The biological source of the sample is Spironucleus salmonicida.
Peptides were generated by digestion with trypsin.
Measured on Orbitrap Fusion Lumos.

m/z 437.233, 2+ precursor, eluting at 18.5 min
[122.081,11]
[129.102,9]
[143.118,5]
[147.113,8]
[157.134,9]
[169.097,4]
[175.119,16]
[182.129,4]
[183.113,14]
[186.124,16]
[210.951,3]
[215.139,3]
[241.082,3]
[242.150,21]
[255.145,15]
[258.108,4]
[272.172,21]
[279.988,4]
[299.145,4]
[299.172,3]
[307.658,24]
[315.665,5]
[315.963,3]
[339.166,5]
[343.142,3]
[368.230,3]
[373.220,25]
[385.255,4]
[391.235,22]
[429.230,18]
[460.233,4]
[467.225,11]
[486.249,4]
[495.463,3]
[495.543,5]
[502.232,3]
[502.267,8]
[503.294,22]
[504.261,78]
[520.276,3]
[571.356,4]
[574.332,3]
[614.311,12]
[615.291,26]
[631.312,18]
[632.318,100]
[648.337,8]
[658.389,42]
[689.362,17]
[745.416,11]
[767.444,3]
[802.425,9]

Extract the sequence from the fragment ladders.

Precursor m/z 437.233, charge 2+, neutral mass 872.451 Da.

The y ions, taken from the C-terminus, build up from water plus a proton (19.018):
y1 175.119: +156.101 = R
y2 272.172: +97.053 = P
y3 373.220: +101.048 = T
y4 504.261: +131.041 = M
y5 632.318: +128.057 = Q
y7 802.425: +170.107 = a gap that may be A + V, or G + L/I (this step gives no order)
MH+ exceeds the last y ion by 71.03, corresponding to A

Together the steps give A<gap 170.107>QMTPR, with each open stretch written as its mass.

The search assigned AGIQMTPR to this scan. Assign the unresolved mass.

GI weighs 170.106, for the gap of 170.107.
Peptide mass: 872.454 Da (calculated).

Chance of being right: 0.99
What each peak is:
m/z 175.119: y1
m/z 272.172: y2
m/z 373.220: y3
m/z 504.261: y4
m/z 632.318: y5
m/z 802.425: y7
m/z 242.150: b3
m/z 255.145: y2-NH3
m/z 486.249: y4-H2O
m/z 614.311: y5-H2O
m/z 615.291: y5-NH3
m/z 307.658: y5-H2O²⁺
m/z 299.172: int(GIQ)